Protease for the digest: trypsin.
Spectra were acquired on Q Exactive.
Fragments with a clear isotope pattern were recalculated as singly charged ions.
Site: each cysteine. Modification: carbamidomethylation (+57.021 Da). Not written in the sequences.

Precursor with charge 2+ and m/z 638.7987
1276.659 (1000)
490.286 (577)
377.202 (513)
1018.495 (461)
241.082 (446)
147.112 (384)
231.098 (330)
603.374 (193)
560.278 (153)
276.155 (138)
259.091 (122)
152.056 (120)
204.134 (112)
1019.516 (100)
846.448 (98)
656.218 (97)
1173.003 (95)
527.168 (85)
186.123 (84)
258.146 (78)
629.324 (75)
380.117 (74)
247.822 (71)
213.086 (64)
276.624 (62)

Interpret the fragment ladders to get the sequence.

The neutral mass of the precursor (m/z 638.7987, 2+) is 1275.583 Da.

From the C-terminus, the y series, with water plus one proton (19.018) as its origin:
y1 147.112: +128.094 = K
y2 276.155: +129.043 = E
y3 377.202: +101.047 = T
y4 490.286: +113.084 = L/I
y5 603.374: +113.088 = L/I
y7 846.448: +243.074 = maybe D + Q, or E + N; order not shown
y9 1018.495: +172.047 = maybe D + G; order not shown
Intact peptide (MH+) less the final y ion: 258.10 = possibly E + E

Together the steps give [258.10 Da][172.047 Da][243.074 Da]LLTEK, with each open stretch written as its mass. I and L are not distinguished.

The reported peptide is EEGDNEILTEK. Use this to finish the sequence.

Gap 258.10 -> EE (258.085)
Gap 172.047 -> GD (172.048)
Gap 243.074 -> NE (243.086)
Calculated mass 1275.583 Da; observed 1275.583 Da.

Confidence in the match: very strong
Assigned peaks: [(147.112, "y(1)"), (276.155, "y(2)"), (377.202, "y(3)"), (490.286, "y(4)"), (603.374, "y(5)"), (846.448, "y(7)"), (1018.495, "y(9)"), (259.091, "b(2)"), (258.146, "y(2)-18"), (241.082, "b(2)-18"), (527.168, "b(5)-18"), (656.218, "b(6)-18"), (231.098, "a(2)")]